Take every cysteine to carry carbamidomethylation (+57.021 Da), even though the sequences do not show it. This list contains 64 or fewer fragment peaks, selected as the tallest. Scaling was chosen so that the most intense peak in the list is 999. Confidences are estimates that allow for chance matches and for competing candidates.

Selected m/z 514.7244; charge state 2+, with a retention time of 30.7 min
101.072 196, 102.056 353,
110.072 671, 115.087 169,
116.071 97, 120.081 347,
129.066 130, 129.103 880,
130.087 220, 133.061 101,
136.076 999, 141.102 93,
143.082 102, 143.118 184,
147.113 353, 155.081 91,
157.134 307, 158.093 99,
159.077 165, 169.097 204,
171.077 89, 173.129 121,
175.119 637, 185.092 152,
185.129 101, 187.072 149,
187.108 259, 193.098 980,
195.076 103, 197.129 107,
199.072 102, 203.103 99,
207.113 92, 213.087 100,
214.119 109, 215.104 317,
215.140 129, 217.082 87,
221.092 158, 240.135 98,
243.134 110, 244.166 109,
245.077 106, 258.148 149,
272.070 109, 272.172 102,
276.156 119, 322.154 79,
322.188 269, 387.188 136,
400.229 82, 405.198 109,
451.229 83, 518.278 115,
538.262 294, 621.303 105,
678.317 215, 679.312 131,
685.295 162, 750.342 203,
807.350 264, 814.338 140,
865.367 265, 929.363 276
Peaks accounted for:
| m/z | ion |
|---|---|
| 175.119 | y1 |
| 322.188 | y2 |
| 451.229 | y3 |
| 538.262 | y4 |
| 685.295 | y5 |
| 814.338 | y6 |
| 929.363 | y7 |
| 215.104 | b2 |
| 158.093 | y1-17 |
| 621.303 | y5-64 |
| 750.342 | y6-64 |
| 865.367 | y7-64 |
| 187.108 | a2 |
| 102.056 | immonium E |
| 120.081 | immonium F |
Proposed peptide: VDEM(ox)SEFR
Probability: 0.99
Modified residues: oxidation on M4; Precursor error: +6.0 ppm; Intensity explained: 28%; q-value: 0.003; Precursor neutral mass: 1027.434 Da; Order taken from the database: none

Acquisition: The peptides result from digestion with trypsin. The mass spectrometer used was Q Exactive, with HCD as the fragmentation method.